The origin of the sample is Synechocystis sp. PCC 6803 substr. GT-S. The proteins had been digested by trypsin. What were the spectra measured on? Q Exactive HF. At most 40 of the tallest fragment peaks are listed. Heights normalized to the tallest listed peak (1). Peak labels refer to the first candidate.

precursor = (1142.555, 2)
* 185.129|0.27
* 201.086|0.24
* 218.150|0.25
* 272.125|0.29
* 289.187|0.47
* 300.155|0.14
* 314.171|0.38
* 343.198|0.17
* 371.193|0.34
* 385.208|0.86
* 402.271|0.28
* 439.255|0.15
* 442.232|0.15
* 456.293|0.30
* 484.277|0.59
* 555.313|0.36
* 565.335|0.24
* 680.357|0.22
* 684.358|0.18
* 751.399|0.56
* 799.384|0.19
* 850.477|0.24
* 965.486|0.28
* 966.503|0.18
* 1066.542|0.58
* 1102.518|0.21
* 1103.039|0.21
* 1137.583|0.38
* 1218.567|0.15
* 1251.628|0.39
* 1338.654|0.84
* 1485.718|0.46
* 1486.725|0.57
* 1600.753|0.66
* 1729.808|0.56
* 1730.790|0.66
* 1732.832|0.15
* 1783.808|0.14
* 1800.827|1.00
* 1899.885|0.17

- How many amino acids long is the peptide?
  Its length is 22 residues.

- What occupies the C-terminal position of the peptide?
  That is lysine (K).

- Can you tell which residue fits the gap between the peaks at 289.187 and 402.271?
  The separation is 113.084, consistent with leucine or isoleucine (L/I) at residue mass 113.084.

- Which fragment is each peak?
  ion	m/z
y2 +AK	218.150
y3 +A	289.187
y4 +L	402.271
y5 +Y	565.335
y6 +D	680.357
y7 +A	751.399
y9 +DV	965.486
y10 +T	1066.542
y11 +A	1137.583
y12 +N	1251.628
y13 +S	1338.654
y14 +F	1485.718
y15 +D	1600.753
y16 +E	1729.808
y17 +A	1800.827
y18 +V	1899.885
b2 +LA	185.129
b3 +E	314.171
b4 +A	385.208
b5 +V	484.277
b6 +A	555.313
b7 +E	684.358
b8 +D	799.384
b12	1218.567
y17-NH3	1783.808
internal AE	201.086
internal AEA	272.125
internal EAV	300.155
internal AEAV	371.193
y14 13C	1486.725

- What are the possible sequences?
  1. LAEAVAEDFSNATDVADYLAAK 0.99